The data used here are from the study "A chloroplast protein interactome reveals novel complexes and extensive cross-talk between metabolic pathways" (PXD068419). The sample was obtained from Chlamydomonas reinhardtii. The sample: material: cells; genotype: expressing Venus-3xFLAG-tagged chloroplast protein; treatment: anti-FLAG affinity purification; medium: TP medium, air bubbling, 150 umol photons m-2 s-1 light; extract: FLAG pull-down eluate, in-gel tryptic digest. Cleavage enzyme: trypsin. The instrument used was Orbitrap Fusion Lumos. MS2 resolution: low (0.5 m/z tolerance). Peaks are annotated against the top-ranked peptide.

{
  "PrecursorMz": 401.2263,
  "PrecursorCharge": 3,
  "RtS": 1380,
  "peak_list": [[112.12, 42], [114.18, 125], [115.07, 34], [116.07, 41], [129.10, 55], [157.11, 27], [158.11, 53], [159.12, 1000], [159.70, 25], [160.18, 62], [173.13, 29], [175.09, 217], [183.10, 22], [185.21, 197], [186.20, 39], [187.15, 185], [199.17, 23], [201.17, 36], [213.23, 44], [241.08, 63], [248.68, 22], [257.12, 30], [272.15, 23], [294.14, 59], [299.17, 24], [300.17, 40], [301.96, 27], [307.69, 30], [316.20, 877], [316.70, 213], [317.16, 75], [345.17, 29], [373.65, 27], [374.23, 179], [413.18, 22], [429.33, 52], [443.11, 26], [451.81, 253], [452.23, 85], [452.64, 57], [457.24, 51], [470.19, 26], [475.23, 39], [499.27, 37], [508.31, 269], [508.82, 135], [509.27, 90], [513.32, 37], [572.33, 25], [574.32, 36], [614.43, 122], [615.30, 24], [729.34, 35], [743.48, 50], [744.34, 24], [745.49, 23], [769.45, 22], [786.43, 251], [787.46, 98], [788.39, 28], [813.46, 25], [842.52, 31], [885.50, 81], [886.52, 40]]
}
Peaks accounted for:
* 157.11 = y1-H2O
* 158.11 = y1-NH3
* 159.12 = a2
* 175.09 = y1
* 187.15 = b2
* 272.15 = a3
* 299.17 = y3-H2O
* 316.20 = y6 2+
* 373.65 = y7 2+
* 374.23 = y4
* 451.81 = y9 2+
* 508.31 = y10 2+
* 513.32 = y5-NH3
* 786.43 = y8-NH3
* 787.46 = y8-NH3 iso1
* 885.50 = b9
* 886.52 = b9 iso1
Shortlist:
1. SVIVGDTRGAAR [99%]
Calculated monoisotopic mass: 1200.6575 Da; Mass error: -0.3 ppm; Intensity explained: 60%; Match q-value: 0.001; Protein match: 30S ribosomal protein S15 (CHLRE_06g264300v5, A8HWZ8); Position in protein: 124-135; Species: Chlamydomonas reinhardtii; Neutral mass: 1200.657 Da; Stretches of unproven order: S1-V2, V4-G5, T7-R8